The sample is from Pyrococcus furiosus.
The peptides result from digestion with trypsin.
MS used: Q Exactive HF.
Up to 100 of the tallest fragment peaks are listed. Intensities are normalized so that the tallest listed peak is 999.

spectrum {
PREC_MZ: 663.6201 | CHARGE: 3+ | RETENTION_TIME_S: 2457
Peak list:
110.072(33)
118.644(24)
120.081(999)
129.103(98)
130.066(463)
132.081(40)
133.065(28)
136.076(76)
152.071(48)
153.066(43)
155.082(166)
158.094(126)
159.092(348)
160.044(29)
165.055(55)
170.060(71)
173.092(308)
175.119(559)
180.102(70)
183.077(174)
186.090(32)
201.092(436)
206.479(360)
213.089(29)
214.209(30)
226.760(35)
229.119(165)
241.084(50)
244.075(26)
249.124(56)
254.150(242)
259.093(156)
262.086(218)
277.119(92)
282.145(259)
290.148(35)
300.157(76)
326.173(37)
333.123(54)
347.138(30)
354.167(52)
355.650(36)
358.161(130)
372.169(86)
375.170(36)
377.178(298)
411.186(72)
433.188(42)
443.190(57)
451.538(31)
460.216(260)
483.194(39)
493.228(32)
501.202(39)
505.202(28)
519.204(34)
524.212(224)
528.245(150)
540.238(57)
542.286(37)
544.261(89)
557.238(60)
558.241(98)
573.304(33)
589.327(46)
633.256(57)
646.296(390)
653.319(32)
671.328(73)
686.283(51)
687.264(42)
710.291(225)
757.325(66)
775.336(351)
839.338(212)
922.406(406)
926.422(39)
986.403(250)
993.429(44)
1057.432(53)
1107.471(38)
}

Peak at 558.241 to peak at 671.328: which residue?
Gap of 113.087 observed, consistent with residue mass 113.084 for leucine or isoleucine (L/I).

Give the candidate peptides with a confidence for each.
#1 EAVEELM[+15.9949]NAFEWM[+15.9949]SDR: 0.99

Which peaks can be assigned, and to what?
- 120.081: imm(F)
- 175.119: y1
- 922.406: y7-64
- 646.296: y5-64
- 775.336: y6-64
- 159.092: imm(W)
- 173.092: a2
- 377.178: y3
- 460.216: y4-64
- 282.145: b3-18
- 986.403: y7
- 710.291: y5
- 524.212: y4
- 262.086: int M[+15.9949]N
- 839.338: y6
- 183.077: b2-18
- 229.119: int VE
- 259.093: int EE
- 358.161: int VEE
- 158.094: y1-17
- 558.241: b5
- 277.119: int FE
- 300.157: b3
- 671.328: b6
- 411.186: b4-18
- 540.238: b5-18
- 249.124: int FE-28
- 333.123: int M[+15.9949]NA
- 1057.432: y8
- 241.084: int EE-18
- 375.170: int LM[+15.9949]N
- 355.650: y5(2+)
- 290.148: y2
- 653.319: b6-18
- 347.138: y5-17(2+)

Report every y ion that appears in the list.
y1, y2, y3, y4, y5, y6, y7 and y8.

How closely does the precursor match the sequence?
Referenced to the computed m/z of 663.6170, the error is +4.7 ppm.